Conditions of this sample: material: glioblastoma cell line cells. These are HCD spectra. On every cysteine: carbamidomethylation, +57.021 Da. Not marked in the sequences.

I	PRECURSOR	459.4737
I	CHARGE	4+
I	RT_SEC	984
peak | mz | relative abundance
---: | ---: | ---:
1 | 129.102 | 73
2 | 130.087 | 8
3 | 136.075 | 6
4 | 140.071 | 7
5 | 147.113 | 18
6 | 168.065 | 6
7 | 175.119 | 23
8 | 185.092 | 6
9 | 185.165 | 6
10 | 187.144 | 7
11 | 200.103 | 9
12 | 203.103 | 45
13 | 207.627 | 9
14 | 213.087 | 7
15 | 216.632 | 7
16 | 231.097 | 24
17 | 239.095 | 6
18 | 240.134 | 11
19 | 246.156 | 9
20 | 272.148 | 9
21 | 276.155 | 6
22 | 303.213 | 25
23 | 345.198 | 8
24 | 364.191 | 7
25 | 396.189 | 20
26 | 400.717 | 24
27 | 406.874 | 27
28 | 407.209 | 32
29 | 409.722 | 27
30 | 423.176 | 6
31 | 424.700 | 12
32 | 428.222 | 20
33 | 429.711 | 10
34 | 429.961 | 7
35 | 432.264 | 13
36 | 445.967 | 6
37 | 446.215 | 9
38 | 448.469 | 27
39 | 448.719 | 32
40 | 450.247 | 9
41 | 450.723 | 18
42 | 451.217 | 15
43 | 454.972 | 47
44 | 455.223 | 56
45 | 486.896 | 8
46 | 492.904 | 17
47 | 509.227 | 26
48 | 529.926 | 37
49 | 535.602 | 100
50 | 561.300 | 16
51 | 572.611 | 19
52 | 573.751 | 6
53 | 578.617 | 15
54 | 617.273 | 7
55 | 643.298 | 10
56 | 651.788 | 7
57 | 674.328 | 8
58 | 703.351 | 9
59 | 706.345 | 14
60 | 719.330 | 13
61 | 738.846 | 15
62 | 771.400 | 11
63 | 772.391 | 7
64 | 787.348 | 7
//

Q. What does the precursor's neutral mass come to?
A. 1833.866 Da = 4 × (m/z − 1.00728).

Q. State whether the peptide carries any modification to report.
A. The answer is no.

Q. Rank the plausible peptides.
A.
1. TEKEEERDEKEEKR (firm)

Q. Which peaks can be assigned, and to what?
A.
y12³⁺ 535.602
prec-NH3⁴⁺ 455.223
prec-H2O⁴⁺ 454.972
a2 203.103
y9³⁺ iso1 407.209
y9³⁺ 406.874
y6²⁺ 409.722
b8²⁺ 509.227
y2 303.213
b2 231.097
y6-H2O²⁺ 400.717
y1 175.119
y11³⁺ 492.904
y4 561.300
y13³⁺ 578.617
y11²⁺ 738.846
y3-H2O²⁺ 207.627
y4-H2O²⁺ 272.148
y5²⁺ 345.198
y10²⁺ 674.328
y3²⁺ 216.632
b5 617.273
b2-H2O 213.087
b9²⁺ 573.751

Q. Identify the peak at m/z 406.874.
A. For m/z 406.874, the assignment is y9³⁺: the last 9 residues (ERDEKEEKR), charge 3+.

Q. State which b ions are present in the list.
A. b2, b5, b8 and b9.

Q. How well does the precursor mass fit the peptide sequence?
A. -2.6 ppm, based on a calculated m/z of 459.4749.